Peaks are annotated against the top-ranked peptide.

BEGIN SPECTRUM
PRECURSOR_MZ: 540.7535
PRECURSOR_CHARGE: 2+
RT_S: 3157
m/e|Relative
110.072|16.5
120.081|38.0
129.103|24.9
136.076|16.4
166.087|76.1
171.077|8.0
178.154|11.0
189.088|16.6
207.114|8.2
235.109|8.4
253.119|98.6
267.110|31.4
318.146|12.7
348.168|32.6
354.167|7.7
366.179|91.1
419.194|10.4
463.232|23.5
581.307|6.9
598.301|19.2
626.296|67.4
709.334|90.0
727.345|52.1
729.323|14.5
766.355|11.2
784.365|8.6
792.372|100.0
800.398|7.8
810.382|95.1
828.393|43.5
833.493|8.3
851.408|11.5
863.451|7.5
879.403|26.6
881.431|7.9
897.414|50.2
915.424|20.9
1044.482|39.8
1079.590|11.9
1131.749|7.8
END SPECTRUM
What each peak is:
166.087,y1
253.119,y2
354.167,y3
267.110,b2
366.179,b3
463.232,b4
626.296,b5
727.345,b6
828.393,b7
915.424,b8
235.109,y2-H2O
348.168,b3-H2O
709.334,b6-H2O
810.382,b7-H2O
897.414,b8-H2O
598.301,a5
800.398,a7
171.077,internal-TS-H2O
189.088,internal-TS
110.072,imm(H)
120.081,imm(F)
136.076,imm(Y)
Best hit: HEVPYTTSF
Confidence in the match: very strong
Could also be: -
Calculated mass: 1079.4924 Da | Matched intensity: 73% | Bond coverage: 7 of 8

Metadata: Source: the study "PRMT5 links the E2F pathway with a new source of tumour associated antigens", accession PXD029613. The sample material stems from Homo sapiens. Immunopeptidomics of HLA class I peptides from HCT116 colon cancer cells treated with the PRMT5 inhibitor T1-44 or DMSO vehicle. The aim is to find retained-intron-derived peptides presented on MHC class I after PRMT5 inhibition. The sample: strain: HCT116; material: colon cancer cells. Data were acquired on peptides that had not been treated with a protease. Spectra were acquired on Orbitrap Fusion Lumos.